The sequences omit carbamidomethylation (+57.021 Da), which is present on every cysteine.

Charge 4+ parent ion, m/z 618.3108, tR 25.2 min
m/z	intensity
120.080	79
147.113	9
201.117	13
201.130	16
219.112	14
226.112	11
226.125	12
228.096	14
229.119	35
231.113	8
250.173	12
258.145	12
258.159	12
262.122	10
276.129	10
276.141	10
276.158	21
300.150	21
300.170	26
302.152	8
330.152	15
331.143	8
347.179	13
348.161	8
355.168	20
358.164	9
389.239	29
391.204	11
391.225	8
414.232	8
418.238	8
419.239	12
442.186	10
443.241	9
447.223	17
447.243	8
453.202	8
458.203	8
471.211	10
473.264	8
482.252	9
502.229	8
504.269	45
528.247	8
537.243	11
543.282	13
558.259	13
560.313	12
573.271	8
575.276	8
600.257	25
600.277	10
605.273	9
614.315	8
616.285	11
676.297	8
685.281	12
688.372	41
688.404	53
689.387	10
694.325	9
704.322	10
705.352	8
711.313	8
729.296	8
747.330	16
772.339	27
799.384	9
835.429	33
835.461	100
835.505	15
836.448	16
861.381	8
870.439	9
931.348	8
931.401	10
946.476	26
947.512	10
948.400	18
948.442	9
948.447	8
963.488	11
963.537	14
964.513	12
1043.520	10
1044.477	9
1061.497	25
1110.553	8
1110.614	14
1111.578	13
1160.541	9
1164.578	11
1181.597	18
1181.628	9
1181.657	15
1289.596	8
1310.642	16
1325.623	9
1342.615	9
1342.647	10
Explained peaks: 120.080 is imm F; 147.113 is y1; 228.096 is b3-H2O; 258.145 is y2-H2O; 276.158 is y2; 300.170 is y5-H2O 2+; 389.239 is y3; 414.232 is int NSLV; 418.238 is y7 2+; 447.223 is int VEAF; 453.202 is b5-H2O; 471.211 is b5; 473.264 is y8-H2O 2+; 482.252 is y8 2+; 502.229 is int PQEF; 504.269 is y4; 600.257 is b6; 747.330 is b7; 835.461 is y7; 861.381 is b8; 946.476 is y8-NH3; 948.400 is b9; 1044.477 is b10-NH3; 1061.497 is b10; 1160.541 is b11; 1164.578 is y10-NH3; 1181.628 is y10; 1289.596 is b12; 1310.642 is y11; 1342.615 is b13-H2O
What it could be:
1) ASSPQEFNSLVEAFQFALDLEK [0.99]
Mods: none | Elemental formula: C112H168N26O37 | Error: +3.1 ppm | Intensity explained: 40% | Bond coverage: 14 of 21 | Protein match: Ferritin (Fer, A0A0G4E7A1) | Species: Strongyloides stercoralis | Measured neutral mass: 2469.214 Da

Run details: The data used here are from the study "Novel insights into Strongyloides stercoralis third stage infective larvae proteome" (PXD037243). Sampled organism(s): Strongyloides stercoralis. Enzymatic digestion was performed using trypsin. Acquisition instrument: TripleTOF 5600.